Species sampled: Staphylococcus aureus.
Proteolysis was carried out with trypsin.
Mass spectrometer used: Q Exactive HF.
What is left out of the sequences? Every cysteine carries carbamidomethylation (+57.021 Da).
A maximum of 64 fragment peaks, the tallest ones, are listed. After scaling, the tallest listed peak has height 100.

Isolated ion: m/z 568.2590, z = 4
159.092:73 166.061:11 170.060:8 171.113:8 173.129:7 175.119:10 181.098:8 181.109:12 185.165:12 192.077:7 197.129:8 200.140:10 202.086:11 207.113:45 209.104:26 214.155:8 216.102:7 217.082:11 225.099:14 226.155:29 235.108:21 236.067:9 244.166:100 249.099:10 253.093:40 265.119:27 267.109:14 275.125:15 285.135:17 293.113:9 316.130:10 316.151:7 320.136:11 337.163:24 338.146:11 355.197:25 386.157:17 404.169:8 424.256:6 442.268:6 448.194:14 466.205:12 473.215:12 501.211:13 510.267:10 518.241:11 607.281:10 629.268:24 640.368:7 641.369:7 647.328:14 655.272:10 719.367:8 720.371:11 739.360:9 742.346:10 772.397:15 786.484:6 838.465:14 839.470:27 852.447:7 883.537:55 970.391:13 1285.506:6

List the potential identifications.
YEAHQIWEWENHHHEPK (0.99)

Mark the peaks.
ion	m/z
y2	244.17
imm(W)	159.09
y2-H2O	226.16
a2	265.12
y3-H2O	355.20
b5	629.27
internal AHQ	337.16
internal HHE-H2O	386.16
y5	647.33
b4	501.21
internal EAHQ	466.21
a4	473.22
internal EAH-H2O	320.14
internal EAH	338.15
y4	510.27
b6	742.35
y9^2	607.28
b2	293.11
internal HHE	404.17

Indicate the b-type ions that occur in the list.
b2, b4, b5 and b6.